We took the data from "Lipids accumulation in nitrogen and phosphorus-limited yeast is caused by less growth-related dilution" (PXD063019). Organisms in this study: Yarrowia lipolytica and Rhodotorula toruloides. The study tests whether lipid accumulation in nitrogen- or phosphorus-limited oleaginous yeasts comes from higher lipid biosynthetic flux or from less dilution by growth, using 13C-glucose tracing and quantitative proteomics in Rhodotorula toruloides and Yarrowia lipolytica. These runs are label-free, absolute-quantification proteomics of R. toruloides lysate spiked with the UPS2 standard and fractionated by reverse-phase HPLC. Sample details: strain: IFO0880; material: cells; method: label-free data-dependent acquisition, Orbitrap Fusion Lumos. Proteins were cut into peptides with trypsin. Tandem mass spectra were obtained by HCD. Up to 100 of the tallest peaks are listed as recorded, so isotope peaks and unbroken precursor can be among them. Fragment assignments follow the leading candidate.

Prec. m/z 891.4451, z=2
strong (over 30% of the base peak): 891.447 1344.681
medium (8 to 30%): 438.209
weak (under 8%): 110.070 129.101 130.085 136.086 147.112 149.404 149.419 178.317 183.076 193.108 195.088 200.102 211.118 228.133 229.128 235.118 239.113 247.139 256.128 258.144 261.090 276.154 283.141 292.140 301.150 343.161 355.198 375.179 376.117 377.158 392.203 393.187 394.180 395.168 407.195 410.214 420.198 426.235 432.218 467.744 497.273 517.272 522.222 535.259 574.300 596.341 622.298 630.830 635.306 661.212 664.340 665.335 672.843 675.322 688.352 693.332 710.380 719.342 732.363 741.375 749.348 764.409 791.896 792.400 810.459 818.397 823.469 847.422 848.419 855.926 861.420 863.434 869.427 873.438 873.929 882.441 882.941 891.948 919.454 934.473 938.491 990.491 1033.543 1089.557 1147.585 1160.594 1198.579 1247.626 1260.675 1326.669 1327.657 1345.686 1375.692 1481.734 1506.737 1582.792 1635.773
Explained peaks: y1 147.11 | y2 276.15 | y3 407.20 | y4 522.22 | y5 635.31 | y6 749.35 | y7 848.42 | y8 919.45 | y9 990.49 | y10 1089.56 | y11 1160.59 | y12 1247.63 | y13 1344.68 | y13²⁺ 672.84 | y14 1481.73 | y14²⁺ 741.38 | y15 1582.79 | y15²⁺ 791.90 | y16²⁺ 855.93 | b2 200.10 | b3 301.15 | b4 438.21 | b5 535.26 | b6 622.30 | b7 693.33 | b8 792.40 | b9 863.43 | b9²⁺ 432.22 | b10 934.47 | b10²⁺ 467.74 | b11 1033.54 | b11²⁺ 517.27 | b12 1147.59 | b12²⁺ 574.30 | b13 1260.68 | b13²⁺ 630.83 | b14 1375.69 | b14²⁺ 688.35 | b15 1506.74 | b16 1635.77 | b16²⁺ 818.40 | y1-H2O 129.10 | y1-NH3 130.09 | y2-H2O 258.14 | y13-H2O 1326.67 | y14-H2O²⁺ 732.36 | y16-NH3²⁺ 847.42 | b2-NH3 183.08 | b3-H2O 283.14 | b4-H2O 420.20 | b7-H2O 675.32 | a4 410.21 | a7 665.34 | a8 764.41 | precursor-H2O²⁺ 882.44 | precursor²⁺ 891.45 | int TH-CO 211.12 | int NL 228.13 | int HP 235.12 | int TH 239.11 | int PSA 256.13 | int ME 261.09 | int NLD 343.16 | int PSAV 355.20 | int DME 376.12 | int HPSA 393.19 | int PSAVA 426.24 | int PSAVAA 497.27 | H immonium 110.07 | precursor-H2O²⁺ isotope 882.94 | precursor²⁺ isotope 891.95 | y13 isotope 1345.69
Possible peptides:
1. AQTHPSAVAAVNLDMEK (near certain)
Modified residues: none; Formula: C75H124N22O26S; Mass error: -1.2 ppm; Matched intensity: 93%; Bond coverage: 16 of 16; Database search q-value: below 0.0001; Taxon: Rhodotorula toruloides; Precursor neutral mass: 1780.876 Da; Termini: one end was not made by the enzyme; Order taken from the database: none